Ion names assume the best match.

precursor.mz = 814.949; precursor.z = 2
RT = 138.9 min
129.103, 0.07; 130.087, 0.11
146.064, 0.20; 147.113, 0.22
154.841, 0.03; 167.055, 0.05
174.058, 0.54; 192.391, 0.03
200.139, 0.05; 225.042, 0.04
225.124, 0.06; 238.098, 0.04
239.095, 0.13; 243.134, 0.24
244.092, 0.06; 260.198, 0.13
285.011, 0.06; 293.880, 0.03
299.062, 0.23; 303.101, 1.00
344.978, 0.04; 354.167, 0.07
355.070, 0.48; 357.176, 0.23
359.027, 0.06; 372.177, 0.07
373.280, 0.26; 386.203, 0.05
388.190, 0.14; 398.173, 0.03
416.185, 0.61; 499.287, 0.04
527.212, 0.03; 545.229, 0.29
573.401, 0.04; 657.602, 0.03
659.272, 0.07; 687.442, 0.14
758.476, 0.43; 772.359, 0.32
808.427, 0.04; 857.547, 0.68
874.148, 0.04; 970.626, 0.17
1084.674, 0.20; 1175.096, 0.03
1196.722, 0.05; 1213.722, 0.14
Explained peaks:
m/z 147.113: y1+
m/z 260.198: y2+
m/z 373.280: y3+
m/z 573.401: y5+
m/z 687.442: y6+
m/z 758.476: y7+
m/z 857.547: y8+
m/z 970.626: y9+
m/z 1084.674: y10+
m/z 1213.722: y11+
m/z 174.058: b1+
m/z 303.101: b2+
m/z 416.185: b3+
m/z 545.229: b4+
m/z 659.272: b5+
m/z 772.359: b6+
m/z 129.103: y1-H2O+
m/z 130.087: y1-NH3+
m/z 398.173: b3-H2O+
m/z 527.212: b4-H2O+
m/z 146.064: a1+
m/z 388.190: a3+
m/z 225.124: EL-H2O internal
m/z 243.134: EL internal
m/z 244.092: EN internal
m/z 354.167: ELE-H2O internal
m/z 357.176: LEN internal
m/z 372.177: ELE internal
m/z 386.203: ANSL internal
Rank 1: (+42.01)-MELENIVANSLLLK
Match confidence: 99%
Mods: acetylation on the N-terminus; Chemical formula: C72H125N17O23S; Explained intensity: 82%; Backbone bonds with an ion: 12 of 13; Protein: G protein-coupled receptor kinase 4 (GRK4, P32298); Protein positions: 1-14; Measured neutral mass: 1627.883 Da; Order not fixed by the main ion series: S10-L11

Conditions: The sample originates from Homo sapiens. Conditions of this sample: material: cord blood-derived erythroid cells; fraction: SCX fraction 2; method: Q Exactive, label-free. Peptides were produced with trypsin as the protease. Fragmentation was carried out by HCD.